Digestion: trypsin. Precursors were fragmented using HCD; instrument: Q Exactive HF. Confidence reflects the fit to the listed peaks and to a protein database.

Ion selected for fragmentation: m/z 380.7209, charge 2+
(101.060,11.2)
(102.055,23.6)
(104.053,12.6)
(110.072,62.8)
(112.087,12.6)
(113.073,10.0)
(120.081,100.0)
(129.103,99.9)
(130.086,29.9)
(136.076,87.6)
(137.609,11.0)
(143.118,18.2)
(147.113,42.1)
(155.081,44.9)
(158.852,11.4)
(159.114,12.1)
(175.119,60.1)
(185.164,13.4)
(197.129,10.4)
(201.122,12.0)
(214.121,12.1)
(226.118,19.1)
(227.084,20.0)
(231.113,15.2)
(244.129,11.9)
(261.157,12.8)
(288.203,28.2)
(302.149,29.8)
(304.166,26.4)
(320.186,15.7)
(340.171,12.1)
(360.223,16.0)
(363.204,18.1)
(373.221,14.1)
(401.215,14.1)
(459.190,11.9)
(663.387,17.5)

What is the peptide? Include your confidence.
PGFVVNK
Match confidence: confident

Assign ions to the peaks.
120.081 = imm F | 129.103 = y1-H2O | 130.086 = y1-NH3 | 147.113 = y1 | 155.081 = b2 | 244.129 = y2-NH3 | 261.157 = y2 | 302.149 = b3 | 304.166 = int(GFV) | 360.223 = y3 | 373.221 = a4 | 401.215 = b4 | 663.387 = y6

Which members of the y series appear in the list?
y1, y2, y3 and y6.

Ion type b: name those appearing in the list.
b2, b3 and b4.